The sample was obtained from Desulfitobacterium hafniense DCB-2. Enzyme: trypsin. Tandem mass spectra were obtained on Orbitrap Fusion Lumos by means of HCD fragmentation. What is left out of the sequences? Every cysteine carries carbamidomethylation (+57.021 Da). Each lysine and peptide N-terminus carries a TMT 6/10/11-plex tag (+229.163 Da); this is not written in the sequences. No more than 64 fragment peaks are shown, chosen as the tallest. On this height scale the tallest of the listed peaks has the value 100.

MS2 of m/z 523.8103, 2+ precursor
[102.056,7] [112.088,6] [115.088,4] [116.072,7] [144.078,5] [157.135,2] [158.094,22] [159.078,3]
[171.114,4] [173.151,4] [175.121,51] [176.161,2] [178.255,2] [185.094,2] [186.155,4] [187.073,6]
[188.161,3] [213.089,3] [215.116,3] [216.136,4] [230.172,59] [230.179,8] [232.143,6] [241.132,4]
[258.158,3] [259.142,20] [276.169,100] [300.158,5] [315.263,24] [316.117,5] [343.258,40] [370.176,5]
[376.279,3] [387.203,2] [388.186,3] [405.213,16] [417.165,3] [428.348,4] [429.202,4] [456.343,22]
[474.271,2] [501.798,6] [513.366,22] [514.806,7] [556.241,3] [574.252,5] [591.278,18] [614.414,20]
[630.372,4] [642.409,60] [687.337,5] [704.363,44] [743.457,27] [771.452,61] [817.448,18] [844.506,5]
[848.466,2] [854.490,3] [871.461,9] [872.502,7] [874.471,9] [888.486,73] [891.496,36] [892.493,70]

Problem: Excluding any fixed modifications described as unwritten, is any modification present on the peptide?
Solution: Negative.

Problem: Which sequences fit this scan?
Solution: IIGEETR (confidence 0.99)

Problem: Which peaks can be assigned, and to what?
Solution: 102.056 is Imm-E; 112.088 is Imm-R-NH3; 158.094 is y1-NH3+; 159.078 is int(GE-CO); 171.114 is int(IG); 175.121 is y1+; 187.073 is int(GE); 230.172 is cleaved tag; 258.158 is y2-H2O+; 259.142 is y2-NH3+; 276.169 is y2+; 300.158 is int(IGE); 315.263 is a1+; 316.117 is int(GEE); 343.258 is b1+; 387.203 is y3-H2O+; 388.186 is y3-NH3+; 405.213 is y3+; 417.165 is int(GEET); 428.348 is a2+; 429.202 is int(IGEE); 456.343 is b2+; 513.366 is b3+; 514.806 is prec-H2O++; 574.252 is y5-NH3+; 591.278 is y5+; 614.414 is a4+; 642.409 is b4+; 687.337 is y6-NH3+; 704.363 is y6+; 743.457 is a5+; 771.452 is b5+; 844.506 is a6+; 854.490 is b6-H2O+; 872.502 is b6+

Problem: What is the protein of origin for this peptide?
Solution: Tryptophan synthase beta chain (trpB, B8FVH6), residues 214 to 220.

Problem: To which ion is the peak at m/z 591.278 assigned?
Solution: mz=591.278; ion=y5+; description=the last 5 residues (GEETR), charge 1+